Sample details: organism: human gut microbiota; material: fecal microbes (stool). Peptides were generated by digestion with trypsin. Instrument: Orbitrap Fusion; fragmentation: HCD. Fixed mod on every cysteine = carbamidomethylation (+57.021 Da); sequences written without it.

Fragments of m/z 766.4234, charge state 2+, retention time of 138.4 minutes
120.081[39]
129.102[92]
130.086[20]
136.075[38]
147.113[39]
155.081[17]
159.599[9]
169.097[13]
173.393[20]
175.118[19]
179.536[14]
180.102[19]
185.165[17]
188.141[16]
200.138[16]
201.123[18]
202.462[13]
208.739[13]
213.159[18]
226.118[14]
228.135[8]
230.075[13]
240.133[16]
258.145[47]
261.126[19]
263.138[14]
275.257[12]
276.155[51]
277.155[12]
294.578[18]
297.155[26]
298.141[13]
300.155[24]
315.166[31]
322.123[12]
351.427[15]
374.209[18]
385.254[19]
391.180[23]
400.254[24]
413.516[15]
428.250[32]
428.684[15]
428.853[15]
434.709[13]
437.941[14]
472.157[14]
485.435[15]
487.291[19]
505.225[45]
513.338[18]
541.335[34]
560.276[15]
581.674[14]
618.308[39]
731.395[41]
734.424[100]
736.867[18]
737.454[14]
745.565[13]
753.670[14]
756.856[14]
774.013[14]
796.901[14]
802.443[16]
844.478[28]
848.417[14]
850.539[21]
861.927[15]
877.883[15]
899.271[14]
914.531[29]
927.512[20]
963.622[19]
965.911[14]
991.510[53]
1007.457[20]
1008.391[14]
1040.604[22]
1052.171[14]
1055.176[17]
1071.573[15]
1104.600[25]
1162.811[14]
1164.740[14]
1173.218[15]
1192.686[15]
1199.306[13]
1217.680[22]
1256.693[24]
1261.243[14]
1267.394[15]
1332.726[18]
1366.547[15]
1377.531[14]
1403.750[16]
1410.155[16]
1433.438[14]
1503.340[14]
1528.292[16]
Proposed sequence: KADIIM(ox)ILINDEK (almost certain, 99%)
PTMs: oxidation on M6
Calculated monoisotopic mass: 1530.8327 Da
Cleavages seen: 12 of 12
Residues the ladder does not order: none
Assigned peaks: 734.424: precursor-CH4SO++ | 129.102: y1-H2O | 991.510: y8 | 276.155: y2 | 258.145: y2-H2O | 505.225: y4 | 731.395: y6 | 618.308: y5 | 147.113: y1 | 541.335: b5 | 428.250: b4 | 315.166: b3 | 914.531: b8 | 844.478: y7 | 297.155: b3-H2O | 1104.600: y9 | 400.254: a4 | 1256.693: b11 | 300.155: internal ADI | 391.180: y3 | 1217.680: y10 | 1040.604: y9-CH4SO | 850.539: b8-CH4SO | 130.086: y1-NH3 | 927.512: y8-CH4SO | 963.622: b9-CH4SO | 487.291: internal IIM(ox)I | 513.338: a5 | 374.209: internal IIM(ox) | 1403.750: y12 | 200.138: b2 | 1192.686: b11-CH4SO | 737.454: b7-CH4SO | 298.141: b3-NH3